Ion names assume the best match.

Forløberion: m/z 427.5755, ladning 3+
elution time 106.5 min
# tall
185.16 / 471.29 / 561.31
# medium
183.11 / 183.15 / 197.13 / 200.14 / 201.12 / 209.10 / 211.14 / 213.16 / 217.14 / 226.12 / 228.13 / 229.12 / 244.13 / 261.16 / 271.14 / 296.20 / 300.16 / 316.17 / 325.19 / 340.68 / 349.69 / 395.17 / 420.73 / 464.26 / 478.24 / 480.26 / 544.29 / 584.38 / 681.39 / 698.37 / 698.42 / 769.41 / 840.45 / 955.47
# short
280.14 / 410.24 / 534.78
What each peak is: 464.26 [y4+], 561.31 [y5+ +P], 698.37 [y6+ +H], 349.69 [y6++], 769.41 [y7+ +A], 840.45 [y8+ +A], 420.73 [y8++], 955.47 [y9+ +D], 478.24 [y9++], 534.78 [y10++ +I], 213.16 [b2+ +LV], 544.29 [y5-NH3+], 185.16 [a2+], 201.12 [internal ID-CO], 209.10 [internal AH], 229.12 [internal ID], 280.14 [internal AAH], 300.16 [internal IDA], 316.17 [internal PFA], 395.17 [internal DAAH]
Call: LVIDAAHPFAAR
Probability correct: 0.99
Calculated monoisotopic mass: 1279.7037 Da; Error: +0.8 ppm; Share of listed intensity explained: 60%; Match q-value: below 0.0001; Protein match: Cobalt-precorrin-5B C(1)-methyltransferase (cbiDJ, Q8KFE3); Protein positions: 64-75

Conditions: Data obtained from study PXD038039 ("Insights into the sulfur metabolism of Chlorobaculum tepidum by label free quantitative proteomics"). The sample was obtained from Chlorobaculum tepidum TLS. Proteolysis: trypsin. MS2 fragmentation method: HCD.